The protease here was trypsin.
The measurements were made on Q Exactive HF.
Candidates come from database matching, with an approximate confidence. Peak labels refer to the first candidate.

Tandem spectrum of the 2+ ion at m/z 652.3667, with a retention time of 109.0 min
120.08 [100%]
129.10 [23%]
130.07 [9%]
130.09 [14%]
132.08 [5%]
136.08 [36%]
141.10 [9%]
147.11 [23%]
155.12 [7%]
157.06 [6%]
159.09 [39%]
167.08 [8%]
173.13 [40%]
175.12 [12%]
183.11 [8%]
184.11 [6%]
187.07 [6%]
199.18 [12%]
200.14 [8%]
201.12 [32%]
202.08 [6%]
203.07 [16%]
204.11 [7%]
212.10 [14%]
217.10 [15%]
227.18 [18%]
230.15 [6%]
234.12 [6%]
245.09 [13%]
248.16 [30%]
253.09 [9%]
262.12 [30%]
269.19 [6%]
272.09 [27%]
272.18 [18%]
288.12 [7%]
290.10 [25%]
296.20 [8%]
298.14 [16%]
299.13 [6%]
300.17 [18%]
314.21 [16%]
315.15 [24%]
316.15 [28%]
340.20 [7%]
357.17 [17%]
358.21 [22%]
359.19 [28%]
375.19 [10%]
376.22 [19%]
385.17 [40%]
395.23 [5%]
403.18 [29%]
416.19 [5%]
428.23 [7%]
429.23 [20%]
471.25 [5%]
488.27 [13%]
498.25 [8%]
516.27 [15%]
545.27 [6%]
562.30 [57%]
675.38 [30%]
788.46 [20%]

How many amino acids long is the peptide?
Its length is 11 residues.

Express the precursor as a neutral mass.
1302.719 Da, where the mass equals 2 times (m/z − 1.00728).

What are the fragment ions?
129.10 (y1-H2O), 130.09 (y1-NH3), 147.11 (y1), 159.09 (imm(W)), 173.13 (a2), 183.11 (b2-H2O), 199.18 (internal LI-CO), 201.12 (b2), 203.07 (internal SD), 227.18 (internal LI), 230.15 (y2-H2O), 248.16 (y2), 272.09 (internal SDS-H2O), 272.18 (internal IW-CO), 290.10 (internal SDS), 296.20 (internal SLI-H2O), 298.14 (b3-H2O), 300.17 (internal IW), 314.21 (internal SLI), 315.15 (internal WQ), 316.15 (b3), 358.21 (y3-H2O), 359.19 (y3-NH3), 375.19 (a4), 376.22 (y3), 385.17 (b4-H2O), 403.18 (b4), 416.19 (internal WQT), 429.23 (internal DSLI), 488.27 (a5), 498.25 (b5-H2O), 516.27 (b5), 545.27 (y4-NH3), 562.30 (y4), 675.38 (y5), 788.46 (y6)

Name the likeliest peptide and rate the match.
ISDSLIIWQTK (prob. 99%)

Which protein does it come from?
Outer membrane assembly protein (asmA, B4ESZ0, Proteus mirabilis), residues 154 to 164.

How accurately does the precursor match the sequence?
Taking 652.3665 as the calculated m/z, the error equals +0.4 ppm.

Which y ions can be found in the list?
y1, y2, y3, y4, y5 and y6.